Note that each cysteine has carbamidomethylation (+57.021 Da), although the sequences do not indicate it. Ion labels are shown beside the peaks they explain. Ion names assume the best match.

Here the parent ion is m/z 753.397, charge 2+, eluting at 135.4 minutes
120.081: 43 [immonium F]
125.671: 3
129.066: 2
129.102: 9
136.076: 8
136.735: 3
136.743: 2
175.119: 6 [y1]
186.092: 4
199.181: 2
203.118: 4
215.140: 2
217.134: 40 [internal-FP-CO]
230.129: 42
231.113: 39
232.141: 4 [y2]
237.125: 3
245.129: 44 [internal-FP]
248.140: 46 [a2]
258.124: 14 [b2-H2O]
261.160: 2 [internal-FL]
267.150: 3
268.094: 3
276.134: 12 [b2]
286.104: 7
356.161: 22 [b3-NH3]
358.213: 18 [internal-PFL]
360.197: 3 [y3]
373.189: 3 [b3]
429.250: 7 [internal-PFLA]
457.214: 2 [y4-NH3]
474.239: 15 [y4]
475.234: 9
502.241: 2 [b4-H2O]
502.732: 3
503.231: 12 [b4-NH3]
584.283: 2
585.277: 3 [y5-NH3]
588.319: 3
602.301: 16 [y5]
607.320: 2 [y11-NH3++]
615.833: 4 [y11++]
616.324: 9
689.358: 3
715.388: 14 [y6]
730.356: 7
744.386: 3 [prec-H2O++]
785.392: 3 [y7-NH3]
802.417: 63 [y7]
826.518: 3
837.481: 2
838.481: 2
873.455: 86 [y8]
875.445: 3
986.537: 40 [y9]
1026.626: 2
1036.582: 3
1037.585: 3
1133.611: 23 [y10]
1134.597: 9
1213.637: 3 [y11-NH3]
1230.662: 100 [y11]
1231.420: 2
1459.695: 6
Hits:
* QFPFLASIQNQGR [0.99]
Formula: C68H104N20O19
Monoisotopic mass: 1504.7787 Da
Cleavages seen: 11 of 12
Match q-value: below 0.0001
Protein: Azurocidin (AZU1, P20160)
Taxon: Homo sapiens
Order not fixed by the main ion series: Q1-F2

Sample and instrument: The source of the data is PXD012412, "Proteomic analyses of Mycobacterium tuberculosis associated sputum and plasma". Organisms in this study: Mycobacterium tuberculosis and Homo sapiens. Conditions of this sample: extract: FASP tryptic digest. The protease here was trypsin. MS instrument: Q Exactive | fragmentation: HCD.